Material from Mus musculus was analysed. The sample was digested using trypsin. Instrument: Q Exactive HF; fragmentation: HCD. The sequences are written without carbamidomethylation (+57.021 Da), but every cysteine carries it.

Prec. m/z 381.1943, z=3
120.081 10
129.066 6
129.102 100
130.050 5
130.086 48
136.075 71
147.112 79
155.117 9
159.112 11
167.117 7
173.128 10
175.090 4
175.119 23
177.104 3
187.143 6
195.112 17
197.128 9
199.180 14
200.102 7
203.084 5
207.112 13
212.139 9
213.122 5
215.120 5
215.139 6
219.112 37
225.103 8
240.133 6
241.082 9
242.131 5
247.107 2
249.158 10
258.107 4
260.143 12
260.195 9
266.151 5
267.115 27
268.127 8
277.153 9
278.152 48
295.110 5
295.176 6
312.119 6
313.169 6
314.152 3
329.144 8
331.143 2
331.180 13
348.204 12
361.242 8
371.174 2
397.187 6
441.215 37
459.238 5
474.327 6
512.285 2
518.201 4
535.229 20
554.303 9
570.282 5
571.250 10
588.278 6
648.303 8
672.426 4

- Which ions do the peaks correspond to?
  y(1)+ = 147.112 | y(2)+ = 278.152 | y(3)+ = 441.215 | y(4)+ = 554.303 | b(2)+ = 260.143 | b(3)+ = 331.180 | b(4)+ = 459.238 | b(5)+ = 588.278 | y(1)-H2O+ = 129.102 | y(1)-NH3+ = 130.086 | b(2)-H2O+ = 242.131 | b(3)-H2O+ = 313.169 | b(3)-NH3+ = 314.152 | b(5)-NH3+ = 571.250 | int. MA-CO = 175.090 | int. AQ = 200.102 | int. MA = 203.084 | int. LY-CO = 249.158 | int. QE = 258.107 | int. YM-CO = 267.115 | int. LY = 277.153 | int. YM = 295.110 | int. AQE = 329.144 | int. MAQ = 331.143 | imm. Y = 136.075

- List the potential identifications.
  KMAQELYMK (99%)

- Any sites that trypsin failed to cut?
  Missed cleavages: 1; C-terminal to K1.

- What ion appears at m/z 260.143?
  You are looking at b(2)+ at m/z 260.143, which corresponds to the first 2 residues (KM), charge 1+.

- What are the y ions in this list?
  y1, y2, y3 and y4.

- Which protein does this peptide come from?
  Eukaryotic translation initiation factor 3 subunit B (Eif3b, Q8JZQ9), residues 751 to 759.